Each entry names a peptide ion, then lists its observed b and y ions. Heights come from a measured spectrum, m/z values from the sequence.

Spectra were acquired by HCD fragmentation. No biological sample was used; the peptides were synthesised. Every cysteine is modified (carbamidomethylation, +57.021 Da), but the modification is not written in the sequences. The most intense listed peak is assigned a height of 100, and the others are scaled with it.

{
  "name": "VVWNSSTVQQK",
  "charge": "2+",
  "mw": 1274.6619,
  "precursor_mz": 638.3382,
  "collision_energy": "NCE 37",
  "mzs": [147.113, 199.144, 275.171, 385.223, 403.230, 499.266, 502.298, 603.346, 690.378, 777.410, 873.446, 891.453, 1077.532, 1176.601],
  "intensities": [30, 61, 46, 100, 63, 4, 47, 36, 46, 81, 8, 73, 36, 3],
  "ann": ["y1", "b2", "y2", "b3", "y3", "b4", "y4", "y5", "y6", "y7", "b8", "y8", "y9", "y10"]
}

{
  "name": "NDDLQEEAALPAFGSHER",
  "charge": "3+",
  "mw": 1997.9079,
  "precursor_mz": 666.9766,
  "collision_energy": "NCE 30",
  "mzs": [175.119, 230.077, 345.104, 366.675, 441.220, 450.720, 458.188, 507.262, 528.253, 578.299, 585.274, 586.247, 707.341, 715.289, 732.342, 771.371, 803.379, 827.913, 844.332, 885.426, 900.432, 915.369, 986.406, 1013.516, 1084.553, 1155.591, 1284.633],
  "intensities": [8, 18, 22, 1, 2, 34, 9, 7, 2, 1, 13, 3, 1, 1, 16, 1, 9, 1, 2, 1, 100, 4, 4, 9, 6, 3, 1],
  "ann": ["y1", "b2", "b3", "y6++", "y3", "y8++", "b4", "y9++", "y4", "y11++", "y5", "b5", "y13++", "b6", "y6", "y14++", "y7", "y15++", "b7", "y16++", "y8", "b8", "b9", "y9", "y10", "y11", "y12"]
}

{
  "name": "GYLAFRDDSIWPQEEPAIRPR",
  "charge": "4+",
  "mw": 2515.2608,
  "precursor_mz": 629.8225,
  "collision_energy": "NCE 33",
  "mzs": [175.119, 221.092, 272.172, 334.176, 355.227, 398.219, 419.748, 460.246, 484.270, 548.299, 596.825, 662.820, 689.865, 704.692, 709.447, 728.371, 766.066, 789.923, 823.410, 838.489, 938.437, 967.532, 1025.469, 1095.591, 1138.553, 1324.632],
  "intensities": [3, 6, 4, 3, 13, 21, 6, 2, 9, 14, 100, 3, 13, 3, 10, 12, 10, 2, 1, 3, 5, 3, 11, 1, 18, 3],
  "ann": ["y1", "b2", "y2", "b3", "y6++", "y10+++", "y7++", "y11+++", "y8++", "y9++", "y10++", "b11++", "y11++", "y17+++", "y6", "y18+++", "y19+++", "y13++", "b7", "y7", "b8", "y8", "b9", "y9", "b10", "b11"]
}

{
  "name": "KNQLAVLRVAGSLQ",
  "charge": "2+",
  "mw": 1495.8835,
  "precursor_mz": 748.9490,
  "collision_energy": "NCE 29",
  "mzs": [147.076, 243.145, 260.160, 371.204, 404.214, 484.288, 547.346, 555.325, 575.856, 619.372, 654.393, 675.914, 730.421, 767.477, 843.505, 923.578, 942.573, 1013.610, 1022.647, 1093.684, 1126.694, 1237.738, 1254.753, 1350.822, 1368.796],
  "intensities": [100, 20, 22, 17, 4, 13, 20, 17, 7, 35, 15, 63, 26, 7, 35, 9, 28, 65, 7, 11, 30, 7, 30, 4, 28],
  "ann": ["y1", "b2", "y2", "b3", "y4", "b4", "b10++", "b5", "b11++", "b12++", "b6", "b13++", "y7", "b7", "y8", "b8", "y9", "y10", "b9", "b10", "y11", "b12", "y12", "b13", "y13"]
}